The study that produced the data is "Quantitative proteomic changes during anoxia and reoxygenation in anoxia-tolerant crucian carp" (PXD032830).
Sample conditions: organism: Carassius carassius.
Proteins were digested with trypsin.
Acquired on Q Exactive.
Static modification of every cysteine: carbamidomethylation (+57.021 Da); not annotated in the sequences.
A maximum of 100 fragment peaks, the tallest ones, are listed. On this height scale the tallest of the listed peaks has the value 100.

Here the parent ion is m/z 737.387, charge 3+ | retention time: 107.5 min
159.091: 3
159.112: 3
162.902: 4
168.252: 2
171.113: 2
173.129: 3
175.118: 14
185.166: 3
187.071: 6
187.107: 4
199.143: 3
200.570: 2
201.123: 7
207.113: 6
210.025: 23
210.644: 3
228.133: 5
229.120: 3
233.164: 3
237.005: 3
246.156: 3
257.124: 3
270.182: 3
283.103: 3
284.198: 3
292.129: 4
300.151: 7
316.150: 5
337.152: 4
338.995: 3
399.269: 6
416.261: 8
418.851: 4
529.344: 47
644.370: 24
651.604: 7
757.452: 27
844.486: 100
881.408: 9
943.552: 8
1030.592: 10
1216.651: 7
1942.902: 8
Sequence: AKEGNYAFIGESVSLDLAVAR
P(correct): 99%
Also possible: none found
PTMs: none; Monoisotopic mass: 2209.1379 Da; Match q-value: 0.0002; Observed mass: 2209.139 Da
Annotated peaks: 175.12 y1; 246.16 y2; 416.26 y4; 529.34 y5; 644.37 y6; 757.45 y7; 844.49 y8; 943.55 y9; 1030.59 y10; 1216.65 y12; 881.41 b8; 159.11 int(SV-CO); 171.11 int(IG); 173.13 int(SL-CO); 187.07 int(EG); 187.11 int(SV); 201.12 int(SL); 284.20 int(LAV); 316.15 int(ESV)